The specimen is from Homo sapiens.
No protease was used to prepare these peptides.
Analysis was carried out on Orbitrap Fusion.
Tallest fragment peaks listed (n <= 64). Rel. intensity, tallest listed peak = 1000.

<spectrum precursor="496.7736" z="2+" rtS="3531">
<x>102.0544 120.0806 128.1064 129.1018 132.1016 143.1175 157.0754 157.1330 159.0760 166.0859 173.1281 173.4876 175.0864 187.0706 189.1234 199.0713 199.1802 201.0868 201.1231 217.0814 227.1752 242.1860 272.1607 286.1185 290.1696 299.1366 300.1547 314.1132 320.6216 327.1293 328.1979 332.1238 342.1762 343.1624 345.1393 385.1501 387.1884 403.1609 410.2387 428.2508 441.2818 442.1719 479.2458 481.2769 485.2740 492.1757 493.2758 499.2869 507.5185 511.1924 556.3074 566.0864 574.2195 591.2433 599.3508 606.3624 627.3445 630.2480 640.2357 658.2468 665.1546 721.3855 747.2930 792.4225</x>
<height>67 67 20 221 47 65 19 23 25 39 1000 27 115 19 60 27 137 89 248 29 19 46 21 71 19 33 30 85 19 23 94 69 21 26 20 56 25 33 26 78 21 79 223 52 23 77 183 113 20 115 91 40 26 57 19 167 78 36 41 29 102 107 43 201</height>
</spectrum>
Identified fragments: 120.0806 immonium F | 159.0760 internal-AD-CO | 166.0859 y1 | 173.1281 a2 | 187.0706 internal-AD | 201.1231 b2 | 242.1860 internal-IK | 272.1607 b3 | 300.1547 internal-LAD | 328.1979 internal-KAGA | 387.1884 b4 | 428.2508 internal-ADIK | 493.2758 y5 | 606.3624 y6 | 721.3855 y7 | 792.4225 y8
Candidate: SLADIKAGAF (very high, 99%)
Modified residues: none
Elemental formula: C45H73N11O14
Matched intensity: 46%
Cleavages seen: 5 of 9
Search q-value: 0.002
Precursor neutral mass: 991.533 Da
Order not fixed by the main ion series: S1-L2, K6-A9